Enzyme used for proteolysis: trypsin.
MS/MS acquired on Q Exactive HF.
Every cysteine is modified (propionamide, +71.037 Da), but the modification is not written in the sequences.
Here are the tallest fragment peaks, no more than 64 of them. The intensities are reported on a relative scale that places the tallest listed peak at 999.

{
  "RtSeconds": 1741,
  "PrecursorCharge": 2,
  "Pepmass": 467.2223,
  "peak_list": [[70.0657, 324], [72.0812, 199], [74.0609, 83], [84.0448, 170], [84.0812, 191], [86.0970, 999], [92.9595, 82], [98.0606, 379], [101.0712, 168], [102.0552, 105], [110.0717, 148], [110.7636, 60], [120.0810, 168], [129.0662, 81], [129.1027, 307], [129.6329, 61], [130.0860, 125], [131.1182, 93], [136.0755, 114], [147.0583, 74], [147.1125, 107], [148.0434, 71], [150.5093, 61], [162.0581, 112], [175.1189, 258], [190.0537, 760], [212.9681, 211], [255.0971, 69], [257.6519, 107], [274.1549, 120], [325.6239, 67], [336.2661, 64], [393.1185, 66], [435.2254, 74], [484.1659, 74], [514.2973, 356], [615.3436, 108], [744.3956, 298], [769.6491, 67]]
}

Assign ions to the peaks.
175.1189  y1
514.2973  y4
257.6519  y4++
615.3436  y5
744.3956  y6
190.0537  b1
255.0971  b2-CH4SO
162.0581  a1
70.0657  imm P
74.0609  imm T
84.0448  imm E-H2O
86.0970  imm L/I
102.0552  imm E

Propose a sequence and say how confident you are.
(ac)-M(ox)ETPIER, 90%

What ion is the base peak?
The signal at m/z 86.0970 corresponds to imm L/I, namely the immonium ion of leucine or isoleucine.

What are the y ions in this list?
y1, y4, y5 and y6.